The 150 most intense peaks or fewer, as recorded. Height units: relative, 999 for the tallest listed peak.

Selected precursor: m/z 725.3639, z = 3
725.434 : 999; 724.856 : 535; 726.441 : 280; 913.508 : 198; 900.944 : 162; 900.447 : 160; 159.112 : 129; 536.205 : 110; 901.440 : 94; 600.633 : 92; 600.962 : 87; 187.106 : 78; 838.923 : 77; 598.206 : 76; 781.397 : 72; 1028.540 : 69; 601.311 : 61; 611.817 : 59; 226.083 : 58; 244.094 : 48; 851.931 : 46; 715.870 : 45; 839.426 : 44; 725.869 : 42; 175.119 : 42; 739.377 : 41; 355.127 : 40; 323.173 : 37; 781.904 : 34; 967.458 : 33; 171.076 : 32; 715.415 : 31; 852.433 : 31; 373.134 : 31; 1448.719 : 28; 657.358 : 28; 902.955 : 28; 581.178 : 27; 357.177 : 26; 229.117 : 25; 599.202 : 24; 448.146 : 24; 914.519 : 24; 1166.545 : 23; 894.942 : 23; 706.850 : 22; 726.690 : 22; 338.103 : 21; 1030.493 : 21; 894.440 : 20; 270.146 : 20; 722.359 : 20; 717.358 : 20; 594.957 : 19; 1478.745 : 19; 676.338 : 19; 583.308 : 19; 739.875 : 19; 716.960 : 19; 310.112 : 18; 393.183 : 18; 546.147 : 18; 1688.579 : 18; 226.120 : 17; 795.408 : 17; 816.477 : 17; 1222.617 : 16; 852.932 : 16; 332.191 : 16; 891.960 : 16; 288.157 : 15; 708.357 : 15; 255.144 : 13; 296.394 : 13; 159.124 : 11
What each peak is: 159.112 [a2], 187.106 [b2], 270.146 [b3-H2O], 288.157 [b3], 323.173 [internal PPQ], 332.191 [y3], 355.127 [internal ENE-H2O], 357.177 [b4-H2O], 373.134 [internal ENE], 657.358 [y6], 739.377 [y13²⁺], 739.875 [y13²⁺ 13C], 851.931 [y15²⁺], 852.433 [y15²⁺ 13C], 852.932 [y15²⁺ 13C2], 900.447 [y8], 1166.545 [y10]
Call: SVTSPPQPTIHENEPLDNAK [90%]
Modifications: none
Chemical formula: C93H148N26O34
Intensity explained: 16%
Organism: Caenorhabditis elegans
Residues the ladder does not order: S1-V2, S4-P5, P6-Q7, P8-I10, H11-E12, N13-E14, P15-D17, N18-K20

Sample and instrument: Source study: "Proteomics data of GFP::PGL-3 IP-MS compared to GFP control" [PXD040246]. The sample analysed here came from Caenorhabditis elegans. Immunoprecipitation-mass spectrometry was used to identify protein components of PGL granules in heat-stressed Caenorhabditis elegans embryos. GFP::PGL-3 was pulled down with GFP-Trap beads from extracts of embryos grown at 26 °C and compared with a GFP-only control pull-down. Conditions of this sample: material: embryos; treatment: heat stress (26 °C); extract: GFP-Trap immunoprecipitation. Digestion protease: trypsin. Peptides were fragmented with HCD and the spectra were recorded on Orbitrap Exploris 480.